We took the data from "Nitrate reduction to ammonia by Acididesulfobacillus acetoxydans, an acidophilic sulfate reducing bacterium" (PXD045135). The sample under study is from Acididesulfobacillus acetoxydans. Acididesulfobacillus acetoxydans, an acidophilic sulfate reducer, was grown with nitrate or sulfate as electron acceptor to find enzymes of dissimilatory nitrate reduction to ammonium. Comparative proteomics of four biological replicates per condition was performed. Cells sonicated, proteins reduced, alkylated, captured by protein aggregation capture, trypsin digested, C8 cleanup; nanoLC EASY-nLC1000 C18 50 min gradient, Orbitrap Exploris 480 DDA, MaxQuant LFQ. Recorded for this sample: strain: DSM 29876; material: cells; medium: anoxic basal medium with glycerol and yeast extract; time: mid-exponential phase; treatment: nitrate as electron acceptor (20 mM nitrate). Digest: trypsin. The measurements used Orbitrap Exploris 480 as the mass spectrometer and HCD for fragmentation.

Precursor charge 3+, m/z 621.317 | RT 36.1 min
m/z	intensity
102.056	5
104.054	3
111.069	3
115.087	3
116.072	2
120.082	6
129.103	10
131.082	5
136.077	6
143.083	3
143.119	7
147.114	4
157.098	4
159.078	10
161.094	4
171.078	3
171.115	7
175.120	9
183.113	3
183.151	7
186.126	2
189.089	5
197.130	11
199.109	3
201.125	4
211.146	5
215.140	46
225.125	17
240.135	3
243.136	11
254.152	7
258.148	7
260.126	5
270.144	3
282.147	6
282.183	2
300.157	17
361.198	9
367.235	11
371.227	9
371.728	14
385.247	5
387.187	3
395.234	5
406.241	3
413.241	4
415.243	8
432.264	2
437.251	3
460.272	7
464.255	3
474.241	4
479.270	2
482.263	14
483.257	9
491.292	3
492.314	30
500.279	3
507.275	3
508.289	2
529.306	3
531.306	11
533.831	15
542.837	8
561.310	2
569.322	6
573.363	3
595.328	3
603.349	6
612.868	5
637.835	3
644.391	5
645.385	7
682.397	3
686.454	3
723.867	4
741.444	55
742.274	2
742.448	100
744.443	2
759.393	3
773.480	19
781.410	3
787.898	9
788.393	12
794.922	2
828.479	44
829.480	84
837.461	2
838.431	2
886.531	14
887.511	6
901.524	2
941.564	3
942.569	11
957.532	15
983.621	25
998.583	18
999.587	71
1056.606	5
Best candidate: STVGAGDSMVAGFLHGLSR
Reliability: 99%
Other candidates: none found
Chemical formula: C79H128N24O26S
Calculated mass: 1860.9152 Da
Share of listed intensity explained: 19%
Backbone bonds with an ion: 12 of 18
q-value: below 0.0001
Protein: Tagatose-6-phosphate kinase (DEACI_0762, A0A8S0WEG8)
Location: 246-264
Species: Acididesulfobacillus acetoxydans
Measured neutral mass: 1860.929 Da
Order not fixed by the main ion series: S1-T2, G6-D7, S8-M9, A11-G12, G16-S18
Peak assignments: [(104.054, "Imm-M"), (120.082, "Imm-F"), (161.094, "a2"), (171.078, "b2-H2O"), (175.120, "y1"), (189.089, "b2"), (270.144, "b3-H2O"), (406.241, "y7-H2O++"), (415.243, "y7++"), (432.264, "y4"), (479.270, "y9++"), (569.322, "y5"), (637.835, "y12++"), (682.397, "y6"), (723.867, "y14++"), (759.393, "y15++"), (787.898, "y16++"), (788.393, "y16++ M+1"), (829.480, "y7"), (957.532, "y9"), (1056.606, "y10")]
Probably mixed in: ELGLSPLAVWR/2 at m/z 620.86, with b2 243.136, b3 300.157, b4 413.241, y3 460.272, b5 500.279, y4 531.306, y5 644.391, y6 741.444, y7 828.479, y8 941.564, y9 998.583